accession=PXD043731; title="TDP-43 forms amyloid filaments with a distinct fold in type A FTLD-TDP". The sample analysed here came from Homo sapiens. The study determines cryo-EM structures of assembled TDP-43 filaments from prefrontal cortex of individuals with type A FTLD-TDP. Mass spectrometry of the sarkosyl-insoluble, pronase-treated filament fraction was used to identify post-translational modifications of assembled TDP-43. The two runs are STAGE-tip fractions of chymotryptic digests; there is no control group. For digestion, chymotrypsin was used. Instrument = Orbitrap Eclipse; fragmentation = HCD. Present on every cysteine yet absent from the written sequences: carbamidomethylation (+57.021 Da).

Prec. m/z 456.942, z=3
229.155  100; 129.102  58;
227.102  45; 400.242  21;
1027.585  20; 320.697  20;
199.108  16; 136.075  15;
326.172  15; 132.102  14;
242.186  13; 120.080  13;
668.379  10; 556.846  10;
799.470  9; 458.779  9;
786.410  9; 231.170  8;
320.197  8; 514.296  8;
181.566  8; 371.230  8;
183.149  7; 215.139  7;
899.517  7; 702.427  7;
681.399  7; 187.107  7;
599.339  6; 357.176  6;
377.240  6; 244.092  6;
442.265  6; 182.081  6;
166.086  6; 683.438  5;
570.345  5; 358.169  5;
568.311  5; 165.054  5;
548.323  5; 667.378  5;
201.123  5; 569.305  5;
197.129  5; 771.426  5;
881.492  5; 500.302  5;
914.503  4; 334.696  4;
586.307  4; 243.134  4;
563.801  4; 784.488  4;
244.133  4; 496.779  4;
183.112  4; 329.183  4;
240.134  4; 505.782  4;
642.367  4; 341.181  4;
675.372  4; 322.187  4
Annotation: 132.102 y1 +L, 229.155 y2 +P, 799.470 y7, 242.186 b2 +LK, 371.230 b3 +E, 442.265 b4 +A, 683.438 b6 +KL, 784.488 b7 +T, 899.517 b8 +D, 1027.585 b9 +Q, 514.296 b9^2+, 881.492 b8-H2O, 505.782 b9-NH3^2+, 329.183 int KEA, 357.176 int DQL
Top hit: LKEAKLTDQLPL 99%
Modifications: none
Chemical formula: C62H109N15O19
Calculated monoisotopic mass: 1367.8024 Da
Explained intensity: 33%
Neutral mass: 1367.804 Da
Order not shown by the fragments: L1-K2